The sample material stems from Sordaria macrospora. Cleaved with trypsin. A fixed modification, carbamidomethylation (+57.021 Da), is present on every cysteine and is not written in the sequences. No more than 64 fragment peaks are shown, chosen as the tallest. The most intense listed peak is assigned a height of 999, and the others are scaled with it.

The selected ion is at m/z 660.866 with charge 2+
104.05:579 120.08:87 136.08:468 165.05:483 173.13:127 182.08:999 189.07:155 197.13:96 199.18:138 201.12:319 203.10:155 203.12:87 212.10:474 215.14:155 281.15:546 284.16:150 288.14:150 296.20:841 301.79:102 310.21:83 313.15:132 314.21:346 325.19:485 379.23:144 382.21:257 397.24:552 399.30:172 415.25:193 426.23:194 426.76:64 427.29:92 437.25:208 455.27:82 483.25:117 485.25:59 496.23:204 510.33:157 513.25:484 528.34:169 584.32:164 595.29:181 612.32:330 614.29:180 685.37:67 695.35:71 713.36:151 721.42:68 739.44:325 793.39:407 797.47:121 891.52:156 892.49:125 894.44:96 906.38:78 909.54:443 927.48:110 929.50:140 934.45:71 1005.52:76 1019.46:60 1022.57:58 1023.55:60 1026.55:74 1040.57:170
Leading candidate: ISLITPNIGMVY
ID confidence: 99%
Competing matches: none found
Elemental formula: C61H101N13O17S | Theoretical neutral mass: 1319.7159 Da | Intensity explained: 69% | Bonds covered: 8 of 11 | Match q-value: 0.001 | From protein: Proteasome subunit alpha type (SMACR_06755, A0A8S8ZT95) | Cleavage: one end was not made by the enzyme | Order not shown by the fragments: I1-S2, P6-N7, I8-G9
Marked peaks:
  104.05 imm M
  136.08 imm Y
  173.13 a2
  182.08 y1
  189.07 GM internal
  197.13 IT-H2O internal
  201.12 b2
  212.10 PN internal
  215.14 IT internal
  281.15 y2
  288.14 GMV internal
  296.20 b3-H2O
  313.15 TPN internal
  314.21 b3
  325.19 PNI internal
  382.21 PNIG internal
  399.30 a4
  415.25 SLIT internal
  426.23 ITPN internal
  427.29 b4
  510.33 b5-H2O
  513.25 PNIGM internal
  528.34 b5
  612.32 PNIGMV internal
  721.42 b7-H2O
  739.44 b7
  793.39 y7
  891.52 b9-H2O
  894.44 y8
  909.54 b9
  1022.57 b10-H2O
  1023.55 b10-NH3
  1040.57 b10